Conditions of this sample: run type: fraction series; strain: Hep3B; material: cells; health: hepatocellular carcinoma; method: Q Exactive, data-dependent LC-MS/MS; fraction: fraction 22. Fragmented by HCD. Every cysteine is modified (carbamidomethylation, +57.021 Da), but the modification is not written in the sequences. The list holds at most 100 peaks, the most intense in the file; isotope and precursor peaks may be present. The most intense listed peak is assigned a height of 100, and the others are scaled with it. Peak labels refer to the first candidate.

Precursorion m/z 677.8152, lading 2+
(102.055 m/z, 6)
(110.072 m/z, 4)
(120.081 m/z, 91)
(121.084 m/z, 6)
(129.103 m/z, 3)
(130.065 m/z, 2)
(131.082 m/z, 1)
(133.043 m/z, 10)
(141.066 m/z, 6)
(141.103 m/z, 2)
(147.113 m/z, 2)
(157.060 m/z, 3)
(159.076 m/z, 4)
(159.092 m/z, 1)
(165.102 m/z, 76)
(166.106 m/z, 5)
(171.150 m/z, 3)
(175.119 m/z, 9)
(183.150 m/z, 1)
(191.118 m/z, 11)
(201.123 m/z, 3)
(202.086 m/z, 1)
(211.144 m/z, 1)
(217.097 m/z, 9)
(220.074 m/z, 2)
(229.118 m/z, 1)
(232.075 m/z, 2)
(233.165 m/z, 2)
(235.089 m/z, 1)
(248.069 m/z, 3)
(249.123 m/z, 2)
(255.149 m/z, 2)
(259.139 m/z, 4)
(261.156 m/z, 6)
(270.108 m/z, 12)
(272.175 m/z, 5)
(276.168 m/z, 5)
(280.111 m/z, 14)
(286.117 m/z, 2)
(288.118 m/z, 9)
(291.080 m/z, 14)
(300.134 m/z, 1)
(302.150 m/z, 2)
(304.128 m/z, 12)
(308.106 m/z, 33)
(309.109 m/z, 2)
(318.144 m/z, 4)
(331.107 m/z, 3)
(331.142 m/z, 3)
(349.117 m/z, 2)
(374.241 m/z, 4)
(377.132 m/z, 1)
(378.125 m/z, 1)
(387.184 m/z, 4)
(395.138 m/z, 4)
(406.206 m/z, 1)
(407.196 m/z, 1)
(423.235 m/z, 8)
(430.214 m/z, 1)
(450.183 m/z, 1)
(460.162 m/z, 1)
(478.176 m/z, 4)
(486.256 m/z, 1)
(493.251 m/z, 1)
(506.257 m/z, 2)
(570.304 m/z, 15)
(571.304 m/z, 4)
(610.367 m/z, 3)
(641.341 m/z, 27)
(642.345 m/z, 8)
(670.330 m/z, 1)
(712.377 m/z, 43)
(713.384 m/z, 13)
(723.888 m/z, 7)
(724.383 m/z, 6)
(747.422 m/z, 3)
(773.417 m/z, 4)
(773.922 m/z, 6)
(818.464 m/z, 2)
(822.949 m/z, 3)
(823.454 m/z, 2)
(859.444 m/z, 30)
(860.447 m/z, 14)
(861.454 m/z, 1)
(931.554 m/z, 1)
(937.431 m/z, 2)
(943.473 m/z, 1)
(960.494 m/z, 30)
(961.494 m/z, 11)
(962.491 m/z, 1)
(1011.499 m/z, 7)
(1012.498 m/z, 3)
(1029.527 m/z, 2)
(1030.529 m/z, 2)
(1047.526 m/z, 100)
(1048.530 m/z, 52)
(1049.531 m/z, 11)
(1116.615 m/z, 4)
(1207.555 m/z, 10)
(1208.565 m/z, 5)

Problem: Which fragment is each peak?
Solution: [(175.119, "y1"), (276.168, "y2"), (423.235, "y3"), (570.304, "y4"), (641.341, "y5"), (712.377, "y6"), (859.444, "y7"), (960.494, "y8"), (1047.526, "y9"), (1207.555, "y10"), (308.106, "b2"), (395.138, "b3"), (259.139, "y2-NH3"), (406.206, "y3-NH3"), (943.473, "y8-NH3"), (377.132, "b3-H2O"), (478.176, "b4-H2O"), (280.111, "a2"), (220.074, "int CS-CO"), (248.069, "int CS"), (249.123, "int TF"), (331.107, "int CST-H2O"), (349.117, "int CST"), (407.196, "int STFA"), (120.081, "imm. F"), (133.043, "imm. C(cam)"), (121.084, "imm. F 13C"), (309.109, "b2 13C"), (571.304, "y4 13C"), (642.345, "y5 13C"), (713.384, "y6 13C"), (860.447, "y7 13C"), (861.454, "y7 13C2"), (961.494, "y8 13C"), (962.491, "y8 13C2"), (1048.530, "y9 13C"), (1049.531, "y9 13C2"), (1208.565, "y10 13C")]

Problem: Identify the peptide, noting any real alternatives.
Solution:
1) FCSTFAAFFTR, near certain, 99%
Likely co-fragmented peptide: GTEVVVCAVNALAHHVLNK (3+, m/z 677.70): y1 147.113, b2 159.076, y2 261.156, b3 288.118, y3 374.241, b4 387.184, b5 486.256, y5 610.367, y6 747.422, y7 818.464